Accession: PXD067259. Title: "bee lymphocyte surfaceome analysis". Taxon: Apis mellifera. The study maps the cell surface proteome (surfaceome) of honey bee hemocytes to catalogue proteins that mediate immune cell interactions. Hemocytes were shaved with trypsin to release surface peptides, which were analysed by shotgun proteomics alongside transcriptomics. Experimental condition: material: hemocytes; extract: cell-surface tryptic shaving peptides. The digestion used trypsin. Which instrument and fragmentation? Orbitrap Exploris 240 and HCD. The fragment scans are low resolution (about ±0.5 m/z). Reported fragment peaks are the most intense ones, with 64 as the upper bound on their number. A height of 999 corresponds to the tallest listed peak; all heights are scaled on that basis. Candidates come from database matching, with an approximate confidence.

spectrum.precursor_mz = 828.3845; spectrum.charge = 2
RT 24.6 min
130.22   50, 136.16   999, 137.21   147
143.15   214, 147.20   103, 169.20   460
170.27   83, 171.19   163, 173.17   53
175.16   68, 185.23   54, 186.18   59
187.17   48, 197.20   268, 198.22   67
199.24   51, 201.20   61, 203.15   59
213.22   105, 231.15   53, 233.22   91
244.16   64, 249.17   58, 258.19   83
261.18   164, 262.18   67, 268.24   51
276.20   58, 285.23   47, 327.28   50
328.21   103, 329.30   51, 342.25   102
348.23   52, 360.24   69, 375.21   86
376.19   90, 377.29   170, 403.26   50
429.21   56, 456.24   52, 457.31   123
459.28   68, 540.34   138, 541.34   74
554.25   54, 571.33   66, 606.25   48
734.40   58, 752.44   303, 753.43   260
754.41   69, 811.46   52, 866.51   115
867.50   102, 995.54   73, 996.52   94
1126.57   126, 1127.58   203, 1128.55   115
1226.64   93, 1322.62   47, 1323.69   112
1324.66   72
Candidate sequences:
1. AVYPVMENPDYTEK: very high
Formula: C74H110N16O25S
Precursor mass error: -0.3 ppm
Share of listed intensity explained: 38%
Bond coverage: 10 of 13
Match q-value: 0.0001
Source protein: Uncharacterized protein LOC409065 isoform X2 (LOC409065, A0A7M7M0T2)
Protein positions: 322-335
Neutral mass: 1654.754 Da
Fragment matches: 130.22 is y1-NH3, 136.16 is immonium Y, 143.15 is a2, 147.20 is y1, 171.19 is b2, 258.19 is y2-H2O, 276.20 is y2, 360.24 is y3-NH3, 377.29 is y3, 403.26 is a4, 540.34 is y4, 752.44 is y6, 866.51 is y7, 995.54 is y8, 1126.57 is y9, 1322.62 is y11